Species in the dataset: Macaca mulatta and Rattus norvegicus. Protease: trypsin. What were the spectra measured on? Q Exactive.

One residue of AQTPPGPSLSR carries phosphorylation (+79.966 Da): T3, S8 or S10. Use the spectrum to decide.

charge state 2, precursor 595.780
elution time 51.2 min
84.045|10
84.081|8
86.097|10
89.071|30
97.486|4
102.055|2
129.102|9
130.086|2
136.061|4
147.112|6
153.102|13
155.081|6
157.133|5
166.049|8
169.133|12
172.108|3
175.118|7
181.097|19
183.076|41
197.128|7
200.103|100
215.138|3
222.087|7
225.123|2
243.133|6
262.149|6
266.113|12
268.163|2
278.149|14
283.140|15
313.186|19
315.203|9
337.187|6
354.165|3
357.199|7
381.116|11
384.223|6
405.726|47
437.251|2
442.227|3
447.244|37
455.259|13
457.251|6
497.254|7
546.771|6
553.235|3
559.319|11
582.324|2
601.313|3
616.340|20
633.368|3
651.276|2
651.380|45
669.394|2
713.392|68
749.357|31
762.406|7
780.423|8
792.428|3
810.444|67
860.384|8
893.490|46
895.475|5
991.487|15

A fit to y_8 2+ at 405.726, y_7 at 713.392 and y_8 at 810.444 is obtained with T3 and not with S8. Compatible with y_8 2+ at 405.726, y_7 at 713.392 and y_8 at 810.444: T3. Not compatible: S10. The modification resides on T3; written in full, AQT[Phospho]PPGPSLSR.

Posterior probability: 99%
Annotation:
immonium Q-NH3: 84.045
immonium L/I: 86.097
PG internal: 155.081
a_2: 172.108
y_1: 175.118
b_2-NH3: 183.076
b_2: 200.103
y_2: 262.149
b_3-H3PO4: 283.140
y_7 2+: 357.199
b_3: 381.116
y_8 2+: 405.726
y_9-H3PO4 2+: 447.244
y_5: 559.319
y_6: 616.340
y_7: 713.392
y_8-H2O: 792.428
y_8: 810.444
y_9-H3PO4: 893.490